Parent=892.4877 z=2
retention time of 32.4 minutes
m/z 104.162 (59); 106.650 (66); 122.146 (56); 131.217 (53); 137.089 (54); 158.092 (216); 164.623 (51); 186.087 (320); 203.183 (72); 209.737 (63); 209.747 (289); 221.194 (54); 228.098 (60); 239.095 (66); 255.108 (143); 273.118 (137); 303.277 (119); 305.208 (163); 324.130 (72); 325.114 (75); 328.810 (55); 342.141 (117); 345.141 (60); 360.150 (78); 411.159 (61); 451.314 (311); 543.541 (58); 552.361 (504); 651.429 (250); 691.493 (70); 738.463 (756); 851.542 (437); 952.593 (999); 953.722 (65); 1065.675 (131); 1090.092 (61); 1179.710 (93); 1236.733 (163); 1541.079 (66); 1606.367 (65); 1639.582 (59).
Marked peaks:
mz,ion
158.092,a2
186.087,b2
255.108,b3-H2O
273.118,b3
305.208,whole tag
342.141,b4-H2O
360.150,b4
451.314,y1
552.361,y2
651.429,y3
738.463,y4
851.542,y5
952.593,y6
1065.675,y7
1179.710,y8
1236.733,y9
Best candidate: NASSSTGNITLSVTK(+304.21)
Conf.: confident
Modifications: an iTRAQ 8-plex tag on K15; Calculated mass: 1782.9630 Da; Precursor mass error: -1.2 ppm; Backbone bonds with an ion: 12 of 14; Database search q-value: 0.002; Neutral mass: 1782.961 Da; Residues the ladder does not order: N1-A2, S5-T6

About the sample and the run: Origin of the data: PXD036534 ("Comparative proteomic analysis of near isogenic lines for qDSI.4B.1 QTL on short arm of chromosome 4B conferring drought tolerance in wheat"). The sample was prepared from Triticum aestivum. Near-isogenic wheat lines differing at the drought tolerance QTL qDSI.4B.1 on chromosome 4BS (tolerant versus susceptible isolines) were grown under well-watered or drought stress conditions, and flag leaves were sampled 7 days after anthesis. Leaf proteomes were compared by iTRAQ 8-plex labelling to find proteins behind the tolerance, with three biological replicates. Recorded for this sample: strain: near-isogenic line pair qDSI.4B.1-8; material: flag leaf; time: 7 days after anthesis; fraction: 8. Digest: trypsin. Measured on Q Exactive HF.